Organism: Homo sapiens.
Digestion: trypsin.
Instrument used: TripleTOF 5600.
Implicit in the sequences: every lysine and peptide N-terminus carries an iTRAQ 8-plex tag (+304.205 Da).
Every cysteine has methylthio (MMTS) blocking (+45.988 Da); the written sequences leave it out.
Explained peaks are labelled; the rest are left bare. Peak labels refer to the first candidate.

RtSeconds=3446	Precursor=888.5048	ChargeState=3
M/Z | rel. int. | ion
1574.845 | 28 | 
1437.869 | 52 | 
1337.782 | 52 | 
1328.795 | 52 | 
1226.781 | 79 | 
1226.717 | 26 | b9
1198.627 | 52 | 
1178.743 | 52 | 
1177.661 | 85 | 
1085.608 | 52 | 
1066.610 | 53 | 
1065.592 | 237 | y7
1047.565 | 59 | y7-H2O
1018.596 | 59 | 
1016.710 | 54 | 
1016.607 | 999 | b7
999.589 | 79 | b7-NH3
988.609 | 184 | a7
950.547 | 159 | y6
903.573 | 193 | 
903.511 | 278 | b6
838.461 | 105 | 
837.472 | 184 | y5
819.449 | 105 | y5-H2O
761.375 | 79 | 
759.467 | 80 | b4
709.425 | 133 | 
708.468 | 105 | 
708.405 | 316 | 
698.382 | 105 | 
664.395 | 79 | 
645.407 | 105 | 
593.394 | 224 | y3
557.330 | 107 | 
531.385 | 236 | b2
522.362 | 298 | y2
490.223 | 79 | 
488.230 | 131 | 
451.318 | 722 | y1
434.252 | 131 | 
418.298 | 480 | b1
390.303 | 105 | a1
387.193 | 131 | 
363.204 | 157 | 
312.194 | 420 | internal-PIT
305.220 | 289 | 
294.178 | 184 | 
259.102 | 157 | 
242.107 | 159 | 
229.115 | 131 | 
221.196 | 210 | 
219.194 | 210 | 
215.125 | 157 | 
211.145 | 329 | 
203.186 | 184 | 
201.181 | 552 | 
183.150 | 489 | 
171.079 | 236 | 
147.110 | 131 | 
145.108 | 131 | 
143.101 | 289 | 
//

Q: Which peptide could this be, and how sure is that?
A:
- ILNNSGLPITSAIDLEDAAK - 99%

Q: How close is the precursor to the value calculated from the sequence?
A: With a calculated m/z of 888.5074, the error comes to -2.9 ppm.

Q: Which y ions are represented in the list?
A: y1, y2, y3, y5, y6 and y7.